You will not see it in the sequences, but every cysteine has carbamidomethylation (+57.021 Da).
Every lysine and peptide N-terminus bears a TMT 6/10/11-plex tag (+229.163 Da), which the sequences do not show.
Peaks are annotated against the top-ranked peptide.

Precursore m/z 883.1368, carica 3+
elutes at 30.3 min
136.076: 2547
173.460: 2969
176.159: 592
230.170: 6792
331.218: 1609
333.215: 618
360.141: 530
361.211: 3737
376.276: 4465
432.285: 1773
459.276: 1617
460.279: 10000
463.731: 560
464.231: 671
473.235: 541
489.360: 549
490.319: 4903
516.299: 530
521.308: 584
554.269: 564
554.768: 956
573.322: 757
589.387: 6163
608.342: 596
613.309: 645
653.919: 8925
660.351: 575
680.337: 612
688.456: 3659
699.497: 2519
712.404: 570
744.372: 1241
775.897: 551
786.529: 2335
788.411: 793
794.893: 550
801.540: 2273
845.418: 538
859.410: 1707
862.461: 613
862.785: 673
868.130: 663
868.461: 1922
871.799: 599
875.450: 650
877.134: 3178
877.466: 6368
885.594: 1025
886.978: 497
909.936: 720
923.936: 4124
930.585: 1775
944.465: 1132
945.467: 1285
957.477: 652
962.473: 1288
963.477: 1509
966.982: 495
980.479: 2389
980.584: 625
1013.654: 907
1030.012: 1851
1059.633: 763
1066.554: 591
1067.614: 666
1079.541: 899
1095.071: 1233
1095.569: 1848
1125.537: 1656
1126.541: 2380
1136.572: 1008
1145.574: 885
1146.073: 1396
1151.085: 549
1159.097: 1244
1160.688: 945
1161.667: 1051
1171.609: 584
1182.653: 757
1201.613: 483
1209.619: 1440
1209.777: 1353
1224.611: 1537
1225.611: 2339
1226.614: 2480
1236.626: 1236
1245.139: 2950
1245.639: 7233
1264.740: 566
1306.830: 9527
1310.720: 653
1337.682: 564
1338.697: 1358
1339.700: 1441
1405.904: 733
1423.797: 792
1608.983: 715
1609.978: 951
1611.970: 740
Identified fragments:
136.076  imm(Y)
230.170  whole tag
331.218  b1
376.276  y1
459.276  b2
490.319  y2
516.299  b3
573.322  b4
589.387  y3
660.351  b5
688.456  y4
712.404  y10++
788.411  b6
801.540  y5
875.450  b7
877.134  p-H2O+++
877.466  p-NH3+++
886.978  y13++
930.585  y6
944.465  b8-H2O
945.467  b8-H2O isotope
962.473  b8
963.477  b8 isotope
1066.554  y17++
1095.071  y18++
1095.569  y18++ isotope
1125.537  b9
1159.097  y19++
1182.653  y8
1224.611  b10
1310.720  y9
1337.682  b11
1423.797  y10
Putative peptide: TQGGSQSSYVLQTEELVVNK with a sodium ion in place of a proton (+21.982 Da) (unlocalised) (good)
Taxon: Homo sapiens | Observed mass: 2646.389 Da

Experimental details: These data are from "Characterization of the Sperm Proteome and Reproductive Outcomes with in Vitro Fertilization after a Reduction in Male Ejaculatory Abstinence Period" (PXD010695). The biological source of the sample is Homo sapiens. Experimental condition: material: sperm from semen; clinical group: normal. Digestion protease: trypsin. Spectra were recorded on Orbitrap Fusion using HCD fragmentation.